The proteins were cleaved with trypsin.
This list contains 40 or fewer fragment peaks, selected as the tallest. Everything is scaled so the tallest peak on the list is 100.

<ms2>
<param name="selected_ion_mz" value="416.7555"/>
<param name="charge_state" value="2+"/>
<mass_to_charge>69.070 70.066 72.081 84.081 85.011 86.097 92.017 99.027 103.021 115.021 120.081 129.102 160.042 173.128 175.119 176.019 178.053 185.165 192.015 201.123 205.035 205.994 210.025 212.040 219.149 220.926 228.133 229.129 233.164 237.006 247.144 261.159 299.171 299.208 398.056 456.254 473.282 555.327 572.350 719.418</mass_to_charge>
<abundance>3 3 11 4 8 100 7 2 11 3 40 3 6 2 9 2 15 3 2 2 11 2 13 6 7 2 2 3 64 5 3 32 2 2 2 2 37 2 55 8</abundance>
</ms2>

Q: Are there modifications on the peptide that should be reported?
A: Negative.

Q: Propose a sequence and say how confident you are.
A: IFVGGLAR
Est. probability: 0.95

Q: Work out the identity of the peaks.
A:
* 175.119 = y1
* 473.282 = y5
* 572.350 = y6
* 719.418 = y7
* 261.159 = b2
* 229.129 = y2-17
* 555.327 = y6-17
* 233.164 = a2
* 219.149 = internal FV-28
* 228.133 = internal GGL
* 247.144 = internal FV
* 299.171 = internal GGLA
* 72.081 = immonium V
* 86.097 = immonium L/I
* 120.081 = immonium F

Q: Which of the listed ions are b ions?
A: b2.

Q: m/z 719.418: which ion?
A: m/z 719.418 is due to y7, that is, the last 7 residues (FVGGLAR), charge 1+.